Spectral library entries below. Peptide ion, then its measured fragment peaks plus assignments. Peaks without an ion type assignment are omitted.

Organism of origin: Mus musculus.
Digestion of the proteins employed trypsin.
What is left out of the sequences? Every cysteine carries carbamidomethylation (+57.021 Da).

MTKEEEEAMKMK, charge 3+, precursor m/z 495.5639
129.102 1.00 y1-H2O
104.053 0.25 immonium M
147.113 0.20 y1
102.055 0.15 immonium E
181.096 0.12 b3^2
677.324 0.11 y11^2
130.086 0.10 y1-NH3
608.326 0.09 y5
278.153 0.07 y2
537.287 0.07 y4
626.800 0.07 y10^2
1124.498 0.07 y9
Confidence in the match: 0.99

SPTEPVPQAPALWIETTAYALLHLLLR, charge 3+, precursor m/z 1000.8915
226.118 1.00 int. PQ
1195.694 0.78 y21^2
159.091 0.68 immonium W
415.182 0.60 b4
611.303 0.54 b6
1513.848 0.50 y13
948.644 0.48 y8
1111.702 0.47 y9
297.157 0.44 int. PQA
1182.734 0.41 y10
268.128 0.39 b3-H2O
397.172 0.38 b4-H2O
1283.782 0.35 y11
1384.828 0.34 y12
651.430 0.33 y5
175.119 0.33 y1
1626.939 0.31 y14
1047.597 0.30 y18^2
877.586 0.29 y7
764.513 0.27 y6
1813.023 0.24 y15
136.076 0.23 immonium Y
185.091 0.20 b2
286.141 0.19 b3
Confidence in the match: 0.99

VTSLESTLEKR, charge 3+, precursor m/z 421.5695
173.128 1.00 a2
175.119 0.70 y1
733.419 0.48 y6
862.462 0.45 y7
201.123 0.44 b2
531.793 0.19 y9^2
303.213 0.19 y2
102.055 0.17 immonium E
270.145 0.16 b3-H2O
488.278 0.15 y8^2
646.389 0.14 y5
582.317 0.11 y10^2
183.113 0.11 b2-H2O
545.342 0.10 y4
Confidence in the match: 0.99